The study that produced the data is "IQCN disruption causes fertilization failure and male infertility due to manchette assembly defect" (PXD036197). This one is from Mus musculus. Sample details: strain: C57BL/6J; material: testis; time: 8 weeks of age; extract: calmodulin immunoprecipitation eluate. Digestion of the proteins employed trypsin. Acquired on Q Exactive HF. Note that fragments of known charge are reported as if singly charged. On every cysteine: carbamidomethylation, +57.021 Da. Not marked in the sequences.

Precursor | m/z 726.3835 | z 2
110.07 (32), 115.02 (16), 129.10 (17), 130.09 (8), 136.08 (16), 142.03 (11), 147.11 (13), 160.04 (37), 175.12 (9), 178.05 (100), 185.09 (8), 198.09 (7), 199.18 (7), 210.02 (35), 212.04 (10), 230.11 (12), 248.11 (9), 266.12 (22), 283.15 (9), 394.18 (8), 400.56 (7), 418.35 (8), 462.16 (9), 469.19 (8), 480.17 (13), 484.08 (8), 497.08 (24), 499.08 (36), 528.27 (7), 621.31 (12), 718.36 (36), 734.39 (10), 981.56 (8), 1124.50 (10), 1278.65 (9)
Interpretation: GAHQNIIPSSTGAAK 90%
Elemental formula: C61H102N20O21; Calculated monoisotopic mass: 1450.7528 Da; Precursor error: -0.3 ppm; Explained intensity: 30%
Peak labels:
  718.36 y(8)
  110.07 imm. H
  266.12 b(3)
  129.10 y(1)-H2O
  147.11 y(1)
  230.11 int. TGA
  621.31 b(6)
  734.39 b(7)
  248.11 b(3)-H2O
  394.18 b(4)
  130.09 y(1)-NH3